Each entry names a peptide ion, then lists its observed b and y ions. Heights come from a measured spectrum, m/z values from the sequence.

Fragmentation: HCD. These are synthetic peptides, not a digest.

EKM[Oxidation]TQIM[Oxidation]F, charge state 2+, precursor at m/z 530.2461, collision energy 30
(313.122, 100) y2
(166.086, 56) y1
(747.371, 24) b6
(426.206, 23) y3
(634.286, 17) b5
(374.189, 9) b6++
(405.180, 8) b3
(894.406, 7) b7
(258.145, 5) b2
(447.707, 4) b7++
(506.228, 4) b4
(317.647, 3) b5++
(554.264, 2) y4
(930.442, 2) y7
(802.347, 1) y6

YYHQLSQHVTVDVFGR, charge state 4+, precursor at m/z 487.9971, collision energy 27
(379.209, 100) y3
(736.352, 79) b12++
(232.140, 42) y2
(629.304, 32) b10++
(578.780, 23) b9++
(529.246, 22) b8++
(593.304, 20) y5
(478.277, 19) y4
(190.108, 16) y3++
(573.283, 15) b14+++
(464.193, 10) b3
(175.119, 9) y1
(678.838, 7) b11++
(419.872, 6) b10+++
(793.420, 6) y7
(705.336, 5) b5
(239.642, 4) y4++
(592.251, 4) b4
(920.426, 4) b7
(743.394, 3) y13++
(785.886, 3) b13++
(327.134, 2) b2
(353.171, 2) b5++
(541.618, 2) y14+++
(595.973, 2) y15+++

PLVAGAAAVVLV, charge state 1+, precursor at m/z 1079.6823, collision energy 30
(651.382, 100) b8
(750.451, 64) b9
(580.345, 58) b7
(310.213, 37) b3
(509.308, 35) b6
(849.519, 23) b10
(381.250, 21) b4
(438.271, 17) b5
(211.144, 15) b2
(962.603, 4) b11

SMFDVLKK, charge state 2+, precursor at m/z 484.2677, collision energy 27
(749.456, 100) y6
(219.080, 36) b2
(602.387, 25) y5
(375.231, 22) y6++
(440.752, 16) y7++
(487.360, 13) y4
(147.113, 11) y1
(275.208, 10) y2
(388.292, 7) y3
(481.175, 5) b4
(366.148, 3) b3
(580.244, 3) b5
(693.328, 2) b6
(880.496, 2) y7